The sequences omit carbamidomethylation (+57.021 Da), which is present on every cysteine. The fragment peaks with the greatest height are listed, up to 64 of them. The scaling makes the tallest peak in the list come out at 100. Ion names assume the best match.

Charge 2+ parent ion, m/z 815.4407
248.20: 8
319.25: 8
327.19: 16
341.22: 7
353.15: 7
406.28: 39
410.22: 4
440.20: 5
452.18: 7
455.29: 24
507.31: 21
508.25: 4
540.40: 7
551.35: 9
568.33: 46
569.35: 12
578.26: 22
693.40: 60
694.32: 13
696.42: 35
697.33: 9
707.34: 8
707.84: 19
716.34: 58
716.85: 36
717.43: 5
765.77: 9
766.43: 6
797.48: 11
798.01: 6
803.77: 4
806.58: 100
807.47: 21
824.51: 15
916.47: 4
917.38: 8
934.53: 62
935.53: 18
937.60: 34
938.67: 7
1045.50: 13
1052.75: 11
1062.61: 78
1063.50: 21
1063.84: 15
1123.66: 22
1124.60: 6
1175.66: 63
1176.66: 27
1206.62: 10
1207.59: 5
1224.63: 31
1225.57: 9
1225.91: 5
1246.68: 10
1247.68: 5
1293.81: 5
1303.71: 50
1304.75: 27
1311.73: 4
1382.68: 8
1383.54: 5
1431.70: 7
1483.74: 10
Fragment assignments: 248.20 y2, 319.25 y3, 327.19 b3, 406.28 y4, 455.29 b5, 507.31 y5, 508.25 y5 isotope, 540.40 a6, 551.35 b6-NH3, 568.33 b6, 569.35 b6 isotope, 578.26 y6, 693.40 y7, 694.32 y7 isotope, 696.42 b7, 697.33 b7 isotope, 716.34 y14++, 824.51 b8, 916.47 y9-H2O, 934.53 y9, 935.53 y9 isotope, 937.60 b9, 938.67 b9 isotope, 1045.50 y10-NH3, 1052.75 b10, 1062.61 y10, 1063.50 y10 isotope, 1123.66 b11, 1124.60 b11 isotope, 1175.66 y11, 1176.66 y11 isotope, 1206.62 b12-H2O, 1224.63 b12, 1225.57 b12 isotope, 1246.68 y12, 1247.68 y12 isotope, 1293.81 b13-H2O, 1303.71 y13, 1304.75 y13 isotope, 1311.73 b13, 1382.68 b14, 1383.54 b14 isotope, 1431.70 y14, 1483.74 b15
Top hit: VVQGALQQLDATSATK, probability 99%
Calculated monoisotopic mass: 1628.8733 Da | Error: -4.0 ppm | Explained intensity: 77% | Backbone bonds with an ion: 14 of 15 | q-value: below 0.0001 | Protein: Uncharacterized protein (AB1Y20_019323, A0AB34JTN7) | Position in protein: 721-736 | Species: Prymnesium parvum | Precursor neutral mass: 1628.867 Da

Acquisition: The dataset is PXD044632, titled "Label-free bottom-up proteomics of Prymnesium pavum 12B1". The origin of the sample is Prymnesium parvum. Recorded for this sample: strain: 12B1; material: lyophilized cell pellet; extract: tryptic peptides (urea/SDS lysate). Proteins were subjected to digestion with trypsin. For these measurements the instrument was Orbitrap Fusion and fragmentation was done by CID. Low-resolution MS/MS; allow 0.5 m/z on fragment masses.